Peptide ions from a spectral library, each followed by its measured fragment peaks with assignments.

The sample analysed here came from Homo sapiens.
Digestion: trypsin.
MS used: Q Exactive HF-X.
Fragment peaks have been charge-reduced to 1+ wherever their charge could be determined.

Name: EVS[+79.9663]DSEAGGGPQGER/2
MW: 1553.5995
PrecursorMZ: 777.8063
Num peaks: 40
201.124 11 a2+
211.109 5 b2-H2O+
229.119 3 b2+
272.089 5
323.173 10
349.152 5
361.184 17 y3+
395.158 22
464.179 13
472.163 3
482.191 18
493.133 3 b4-H2O+
547.217 3
562.157 3
565.228 3
575.212 4
580.170 4 b5-H2O+
586.297 16 y5+
593.223 12
611.233 8
629.243 4 b6-H3PO4+
643.319 20 y6+
664.261 8
679.358 7
682.270 5
700.346 26 y7+
728.817 4 p-H3PO4++
740.338 5 y8-NH3+
757.362 100 y8+
828.399 83 y9+
939.431 6 y10-H2O+
957.442 32 y10+
1026.456 3 y11-H2O+
1044.474 27 y11+
1159.498 8 y12+
1210.510 4
1228.524 24 y13-H3PO4+
1256.529 3
1326.500 6 y13+
1554.665 5
Assignment confidence: firm, 99%

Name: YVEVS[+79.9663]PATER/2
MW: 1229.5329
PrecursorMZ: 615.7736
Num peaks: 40
201.124 10 int(VE-CO)
215.140 25
229.119 9 int(VE)
235.145 100 a2+
243.134 14
252.181 9
263.140 35 b2+
266.150 7
300.351 5
321.665 6 y6-H3PO4++
363.213 6
392.183 18 b3+
405.209 7 y3+
432.273 16
476.248 8 y4+
509.282 6
517.310 8
530.251 18
573.302 59 y5+
629.320 8
642.323 25 y6-H3PO4+
740.298 6 y6+
741.393 58 y7-H3PO4+
766.363 8
801.365 10
802.368 11
834.411 8
835.390 6
852.423 47
866.522 5
870.434 92 y8-H3PO4+
888.461 6
889.470 15
950.394 17 y8-H2O+
968.407 7 y8+
969.512 5 y9-H3PO4+
986.458 6
987.450 16
1095.633 9
1131.584 9
Assignment confidence: firm, 99%

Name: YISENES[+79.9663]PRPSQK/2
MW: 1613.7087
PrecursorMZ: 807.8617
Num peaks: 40
217.083 3 int(SE)
249.160 48 a2+
277.155 15 b2+
346.175 3 b3-H2O+
364.188 5 b3+
442.303 8
459.257 15 y4+
512.765 4 y9-H3PO4++
525.341 9
611.795 2
693.432 4
694.402 3 y6-H2O+
710.435 2
711.440 32
712.411 34 y6+
751.360 3
781.435 4 y7-H3PO4+
879.412 3 y7+
910.475 9 y8-H3PO4+
990.445 3 y8-H2O+
1007.484 4
1024.518 14 y9-H3PO4+
1058.494 4 b9-H3PO4+
1059.512 3
1122.487 4 y9+
1135.551 4
1153.564 10 y10-H3PO4+
1156.475 5 b9+
1223.570 20
1240.595 100 y11-H3PO4+
1321.552 4 y11-NH3+
1335.656 3
1338.572 33 y11+
1353.678 8 y12-H3PO4+
1370.644 3 b12-H3PO4+
1481.717 4
1498.724 21
1516.743 91
1534.755 3
1596.695 3
Assignment confidence: firm, 99%

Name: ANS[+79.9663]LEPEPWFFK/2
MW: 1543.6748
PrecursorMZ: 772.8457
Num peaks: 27
222.256 5
231.940 4
255.110 38 b3-H3PO4+
282.017 5
284.141 12 int(PW)
285.974 4
294.181 8 y2+
312.152 9
323.172 12
340.200 13
350.185 6
353.087 7 b3+
368.194 15 b4-H3PO4+
431.212 11 int(PWF)
441.250 14 y3+
469.237 5
480.207 8
497.239 17 b5-H3PO4+
611.285 6
629.318 6
724.385 64 y5+
804.376 10 int(PEPWFF)
950.479 100 y7+
1061.504 10 y8-H2O+
1079.518 11 y8+
1192.614 7 y9+
1261.590 5
Assignment confidence: firm, 99%